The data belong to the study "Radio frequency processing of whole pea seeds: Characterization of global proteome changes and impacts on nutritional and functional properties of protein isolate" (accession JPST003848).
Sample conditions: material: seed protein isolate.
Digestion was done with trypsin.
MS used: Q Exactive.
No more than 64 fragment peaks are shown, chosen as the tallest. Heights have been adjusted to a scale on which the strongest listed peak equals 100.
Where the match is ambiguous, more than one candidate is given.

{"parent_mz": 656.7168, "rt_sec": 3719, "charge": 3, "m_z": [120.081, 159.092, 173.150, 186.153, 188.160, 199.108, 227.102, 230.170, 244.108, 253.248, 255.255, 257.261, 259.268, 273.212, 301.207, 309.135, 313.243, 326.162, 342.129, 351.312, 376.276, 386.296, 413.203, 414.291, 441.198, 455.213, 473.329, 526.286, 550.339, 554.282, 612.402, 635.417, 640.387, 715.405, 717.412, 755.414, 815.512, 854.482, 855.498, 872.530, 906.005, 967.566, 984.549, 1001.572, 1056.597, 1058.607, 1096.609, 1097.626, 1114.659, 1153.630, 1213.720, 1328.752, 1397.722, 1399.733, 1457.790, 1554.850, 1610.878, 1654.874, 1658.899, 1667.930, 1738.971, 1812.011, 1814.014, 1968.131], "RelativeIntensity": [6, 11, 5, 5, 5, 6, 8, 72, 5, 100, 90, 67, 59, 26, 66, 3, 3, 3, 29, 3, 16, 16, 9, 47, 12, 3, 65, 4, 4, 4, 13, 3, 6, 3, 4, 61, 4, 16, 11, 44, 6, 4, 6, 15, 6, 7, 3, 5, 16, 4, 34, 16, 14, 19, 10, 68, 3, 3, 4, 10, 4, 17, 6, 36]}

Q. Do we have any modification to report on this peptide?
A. Yes. Modification(s): a TMT 6/10/11-plex tag on the N-terminus and a TMT 6/10/11-plex tag on K13.

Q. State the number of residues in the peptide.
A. 13 residues.

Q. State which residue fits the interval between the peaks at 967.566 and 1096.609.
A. The gap is 129.043, which matches glutamate (E), residue mass 129.043.

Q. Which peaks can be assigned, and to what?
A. 376.276 is y1 +K[+229.1629]; 473.329 is y2 +P; 815.512 is y4 +WR; 872.530 is y5 +G; 1001.572 is y6 +E; 1114.659 is y7 +I; 1213.720 is y8 +V; 1328.752 is y9 +D; 1457.790 is y10 +E; 1554.850 is y11 +P; 1667.930 is y12 +L; 301.207 is b1 +[+229.1629]-A; 414.291 is b2 +L; 640.387 is b4 +PE; 755.414 is b5 +D; 854.482 is b6 +V; 967.566 is b7 +I; 1096.609 is b8 +E; 1153.630 is b9 +G; 612.402 is y3-NH3; 855.498 is y5-NH3; 984.549 is y6-NH3; 1097.626 is y7-NH3; 273.212 is a1; 386.296 is a2; 1968.131 is parent; 199.108 is int(PE-CO); 227.102 is int(PE); 244.108 is int(GW); 342.129 is int(PED); 441.198 is int(PEDV); 455.213 is int(LPED); 554.282 is int(PEDVI); 159.092 is immonium W; 230.170 is intact tag

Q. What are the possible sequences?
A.
- [+229.1629]-ALPEDVIEGWRPK[+229.1629]	confident

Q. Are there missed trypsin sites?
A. Zero missed sites.

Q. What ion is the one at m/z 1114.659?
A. m/z 1114.659, ion y7, the last 7 residues (IEGWRPK), charge 1+.

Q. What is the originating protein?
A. Glutathione S-transferase dhar3 (KIW84_053562, A0A9D4WTA4, Pisum sativum), residues 249 to 261.